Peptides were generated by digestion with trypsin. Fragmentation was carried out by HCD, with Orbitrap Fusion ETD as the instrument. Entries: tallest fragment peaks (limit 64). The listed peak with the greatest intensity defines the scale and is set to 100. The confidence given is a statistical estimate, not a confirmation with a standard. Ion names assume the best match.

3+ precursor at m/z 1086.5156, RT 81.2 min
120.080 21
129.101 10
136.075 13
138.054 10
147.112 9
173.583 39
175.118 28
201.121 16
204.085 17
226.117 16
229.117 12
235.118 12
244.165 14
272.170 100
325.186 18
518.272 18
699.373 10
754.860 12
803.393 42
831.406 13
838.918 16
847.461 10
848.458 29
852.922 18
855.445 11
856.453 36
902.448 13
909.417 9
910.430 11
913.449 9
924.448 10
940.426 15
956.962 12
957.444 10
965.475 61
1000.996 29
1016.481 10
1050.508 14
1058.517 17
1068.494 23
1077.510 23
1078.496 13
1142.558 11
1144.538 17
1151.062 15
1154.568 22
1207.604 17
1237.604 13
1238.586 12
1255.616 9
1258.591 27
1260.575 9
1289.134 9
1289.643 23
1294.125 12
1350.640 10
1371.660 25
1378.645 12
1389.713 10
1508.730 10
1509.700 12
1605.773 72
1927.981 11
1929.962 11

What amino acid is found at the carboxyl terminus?
Residue: arginine (R).

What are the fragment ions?
* 175.118 = y1
* 831.406 = y6
* 902.448 = y7
* 1016.481 = y8
* 1144.538 = y9
* 1258.591 = y10
* 1371.660 = y11
* 1508.730 = y12
* 754.860 = y12++
* 1605.773 = y13
* 803.393 = y13++
* 852.922 = y14++
* 1929.962 = y16
* 965.475 = y16++
* 1000.996 = y17++
* 1151.062 = y20++
* 1207.604 = y21++
* 1289.134 = y22++
* 956.962 = y16-NH3++
* 1142.558 = y20-NH3++
* 201.121 = internal LS
* 226.117 = internal PQ
* 235.118 = internal PH
* 325.186 = internal PQV
* 120.080 = imm F
* 136.075 = imm Y
* 1289.643 = y22++ isotope

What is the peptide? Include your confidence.
AMDDTFYLSNVAPQVPHLNQNAWNNLER
Conf.: high

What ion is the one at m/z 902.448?
What appears at m/z 902.448 is y7, namely the last 7 residues (AWNNLER), charge 1+.

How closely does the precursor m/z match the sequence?
Theoretical m/z = 1086.5193, thus error = -3.4 ppm.